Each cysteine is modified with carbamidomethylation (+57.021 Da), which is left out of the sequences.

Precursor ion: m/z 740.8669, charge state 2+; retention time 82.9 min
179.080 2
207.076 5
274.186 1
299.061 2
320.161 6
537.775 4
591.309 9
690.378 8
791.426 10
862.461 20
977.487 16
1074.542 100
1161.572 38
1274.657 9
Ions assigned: {"274.186": "y2", "591.309": "y5", "690.378": "y6", "791.426": "y7", "862.461": "y8", "977.487": "y9", "1074.542": "y10", "537.775": "y10^2", "1161.572": "y11", "1274.657": "y12", "207.076": "b1", "320.161": "b2", "179.080": "a1"}
ID: [+43.0058]-YLSPDATVSTEVR - 0.85; alternatively anything else - 0.15
Modifications: carbamylation on the N-terminus | Molecular formula: C63H101N17O24 | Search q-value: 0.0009 | Source protein: Adipocyte enhancer-binding protein 1 (AEBP1, Q8IUX7) | Organism: Homo sapiens | Neutral mass: 1479.719 Da

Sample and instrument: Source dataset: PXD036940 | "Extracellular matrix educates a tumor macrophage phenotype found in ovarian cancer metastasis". This sample is of Homo sapiens origin. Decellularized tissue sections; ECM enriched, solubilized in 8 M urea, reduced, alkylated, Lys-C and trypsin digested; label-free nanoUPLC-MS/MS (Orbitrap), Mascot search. Recorded for this sample: clinical group: ovarian cancer metastasis; extract: ECM enrichment, urea solubilization, trypsin digest. The proteins underwent trypsin digestion. For these measurements the instrument was Q Exactive.